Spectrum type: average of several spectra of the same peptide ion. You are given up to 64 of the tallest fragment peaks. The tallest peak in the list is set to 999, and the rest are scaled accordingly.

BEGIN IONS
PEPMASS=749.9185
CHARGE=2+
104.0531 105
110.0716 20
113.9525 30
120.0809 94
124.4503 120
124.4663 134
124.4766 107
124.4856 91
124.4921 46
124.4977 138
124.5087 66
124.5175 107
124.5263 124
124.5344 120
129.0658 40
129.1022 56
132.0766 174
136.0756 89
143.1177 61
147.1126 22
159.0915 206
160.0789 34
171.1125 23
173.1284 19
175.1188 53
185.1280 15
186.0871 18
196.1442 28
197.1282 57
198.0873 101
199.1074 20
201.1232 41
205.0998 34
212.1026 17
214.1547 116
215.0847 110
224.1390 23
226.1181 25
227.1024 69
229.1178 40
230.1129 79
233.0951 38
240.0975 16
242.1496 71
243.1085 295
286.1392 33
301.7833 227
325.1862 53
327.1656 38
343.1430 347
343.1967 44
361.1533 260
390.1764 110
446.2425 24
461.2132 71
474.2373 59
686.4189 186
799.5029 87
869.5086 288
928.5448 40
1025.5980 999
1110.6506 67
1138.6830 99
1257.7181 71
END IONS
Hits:
- MTQLPELPLTLSR [0.99]
Modified residues: none; Calculated mass: 1497.8225 Da; Cleavages seen: 7 of 12; Stretches of unproven order: M1-T2, P8-S12
Ions assigned:
175.1188 → y1 +R
686.4189 → y6
799.5029 → y7 +L
928.5448 → y8 +E
1025.5980 → y9 +P
1138.6830 → y10 +L
233.0951 → b2 +MT
361.1533 → b3 +Q
474.2373 → b4 +L
215.0847 → b2-H2O
343.1430 → b3-H2O
205.0998 → a2
446.2425 → a4
325.1862 → int. TQL-H2O
343.1967 → int. TQL
104.0531 → M immonium

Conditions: Sampled organism(s): Escherichia coli. Fragmentation type: HCD.